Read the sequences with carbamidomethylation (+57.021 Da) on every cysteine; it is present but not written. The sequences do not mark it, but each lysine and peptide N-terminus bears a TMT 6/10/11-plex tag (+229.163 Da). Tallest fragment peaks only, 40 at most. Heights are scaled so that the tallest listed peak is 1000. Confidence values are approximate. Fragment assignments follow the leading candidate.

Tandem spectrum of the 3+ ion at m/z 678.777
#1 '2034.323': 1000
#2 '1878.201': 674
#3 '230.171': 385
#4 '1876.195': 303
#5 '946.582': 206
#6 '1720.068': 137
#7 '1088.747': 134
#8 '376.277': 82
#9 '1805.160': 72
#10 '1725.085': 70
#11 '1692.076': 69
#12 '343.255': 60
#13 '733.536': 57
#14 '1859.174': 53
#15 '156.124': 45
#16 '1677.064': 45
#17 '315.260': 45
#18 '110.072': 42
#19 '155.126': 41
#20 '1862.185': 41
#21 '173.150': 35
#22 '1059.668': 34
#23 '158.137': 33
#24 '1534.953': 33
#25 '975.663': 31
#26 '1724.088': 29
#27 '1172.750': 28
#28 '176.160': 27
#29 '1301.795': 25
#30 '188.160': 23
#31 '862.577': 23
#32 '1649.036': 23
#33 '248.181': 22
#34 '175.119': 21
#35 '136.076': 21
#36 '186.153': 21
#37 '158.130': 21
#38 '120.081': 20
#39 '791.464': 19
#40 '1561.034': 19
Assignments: 376.277 y1, 733.536 y2, 862.577 y3, 975.663 y4, 1088.747 y5, 1561.034 y7, 1692.076 y8, 343.255 b1, 946.582 b4, 1059.668 b5, 1172.750 b6, 1301.795 b7, 315.260 a1, 2034.323 precursor, 230.171 tag ion
Match: IMKDILEKK [99%]
Formula: C82[13C]16H172N16[15N]4O22S | Bonds covered: 7 of 8 | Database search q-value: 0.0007 | Protein match: Heat shock protein HSP 90-alpha (HSP90AA1, P07900) | Protein positions: 574-582 | Species: Homo sapiens | Order not shown by the fragments: K3-D4

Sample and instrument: Organism of origin: Homo sapiens. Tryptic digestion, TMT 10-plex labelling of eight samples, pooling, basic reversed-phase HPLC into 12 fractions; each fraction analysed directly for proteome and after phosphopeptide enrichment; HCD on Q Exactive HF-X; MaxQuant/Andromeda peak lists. Digestion protease: trypsin. MS instrument: Q Exactive HF-X. Note that fragments of known charge are reported as if singly charged.